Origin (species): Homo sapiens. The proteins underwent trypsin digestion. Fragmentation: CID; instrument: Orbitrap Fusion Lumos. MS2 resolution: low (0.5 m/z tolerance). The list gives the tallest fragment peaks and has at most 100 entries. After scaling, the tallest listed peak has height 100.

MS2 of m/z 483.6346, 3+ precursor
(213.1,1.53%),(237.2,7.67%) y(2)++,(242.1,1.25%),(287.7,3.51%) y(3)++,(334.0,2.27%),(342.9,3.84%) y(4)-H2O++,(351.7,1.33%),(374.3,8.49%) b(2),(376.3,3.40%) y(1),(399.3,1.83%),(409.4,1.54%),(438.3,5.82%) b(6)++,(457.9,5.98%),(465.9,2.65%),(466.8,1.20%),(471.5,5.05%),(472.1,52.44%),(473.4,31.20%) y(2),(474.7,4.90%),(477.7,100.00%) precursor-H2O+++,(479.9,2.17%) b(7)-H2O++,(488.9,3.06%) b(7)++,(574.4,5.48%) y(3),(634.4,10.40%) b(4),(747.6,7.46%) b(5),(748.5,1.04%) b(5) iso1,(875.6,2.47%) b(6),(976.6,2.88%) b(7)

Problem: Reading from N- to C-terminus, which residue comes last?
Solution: Lysine, written K.

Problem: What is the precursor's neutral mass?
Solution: Mass (neutral) 1447.882 Da, computed as (m/z − 1.00728) × 3.

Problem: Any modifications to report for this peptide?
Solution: Yes (a TMT 6/10/11-plex tag on the N-terminus and a TMT 6/10/11-plex tag on K9).

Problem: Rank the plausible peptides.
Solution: (+229.16)-GSLFLQTPK(+229.16)
Est. probability: 99%
Alternatives: n/a

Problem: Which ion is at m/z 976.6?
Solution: m/z 976.6 is assigned as b(7), that is, the first 7 residues (GSLFLQT), charge 1+.

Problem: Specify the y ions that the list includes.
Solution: y1, y2 and y3.

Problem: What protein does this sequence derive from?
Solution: L-lactate dehydrogenase B chain (LDHB, P07195), residues 69 to 77.

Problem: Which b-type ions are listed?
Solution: b2, b4, b5, b6 and b7.